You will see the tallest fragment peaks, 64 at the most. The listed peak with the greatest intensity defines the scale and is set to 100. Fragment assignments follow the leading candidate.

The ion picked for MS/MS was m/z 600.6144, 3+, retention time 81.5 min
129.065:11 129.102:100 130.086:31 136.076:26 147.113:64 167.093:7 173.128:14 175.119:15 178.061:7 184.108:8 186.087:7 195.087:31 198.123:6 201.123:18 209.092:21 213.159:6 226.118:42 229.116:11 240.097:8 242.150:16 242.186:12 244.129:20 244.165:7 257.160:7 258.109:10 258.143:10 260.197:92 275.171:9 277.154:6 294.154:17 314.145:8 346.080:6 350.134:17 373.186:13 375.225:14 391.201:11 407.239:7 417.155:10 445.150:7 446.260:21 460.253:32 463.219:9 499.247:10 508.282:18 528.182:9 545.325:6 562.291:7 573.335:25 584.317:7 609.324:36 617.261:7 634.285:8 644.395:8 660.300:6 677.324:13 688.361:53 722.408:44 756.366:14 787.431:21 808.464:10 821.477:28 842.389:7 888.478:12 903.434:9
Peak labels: 129.10: y(1)-H2O | 130.09: y(1)-NH3 | 136.08: imm(Y) | 147.11: y(1) | 167.09: internal GH-CO | 195.09: internal GH | 201.12: internal DI-CO | 213.16: internal VL | 226.12: b(2)-H2O | 229.12: internal DI | 242.19: y(2)-H2O | 244.13: b(2) | 260.20: y(2) | 277.15: internal LY | 294.15: internal GHV | 346.08: internal C(triox)GH | 350.13: internal YAD | 373.19: b(3)-H2O | 375.23: y(3) | 391.20: b(3) | 407.24: internal GHVL | 445.15: internal C(triox)GHV | 446.26: y(4) | 463.22: internal LYAD | 508.28: y(9)++ | 609.32: y(5) | 617.26: b(5)-NH3 | 634.29: b(5) | 722.41: y(6) | 821.48: y(7)
Assignment: DKFNEC(triox)GHVLYADIK [high, 90%]
PTMs: trioxidation on C6
Elemental formula: C78H118N20O27S
Calculated mass: 1798.8196 Da
Error: +1.0 ppm
Explained intensity: 63%
Protein match: Heterogeneous nuclear ribonucleoprotein M (Hnrnpm, Q9D0E1)
Organism: Mus musculus
Neutral mass: 1798.821 Da
Order not fixed by the main ion series: D1-K2, N4-E5, G7-H8

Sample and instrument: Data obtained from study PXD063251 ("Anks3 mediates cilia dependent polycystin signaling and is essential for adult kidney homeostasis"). Taxon: Mus musculus. The peptides come from proteins digested with trypsin. For these measurements the instrument was Q Exactive Plus.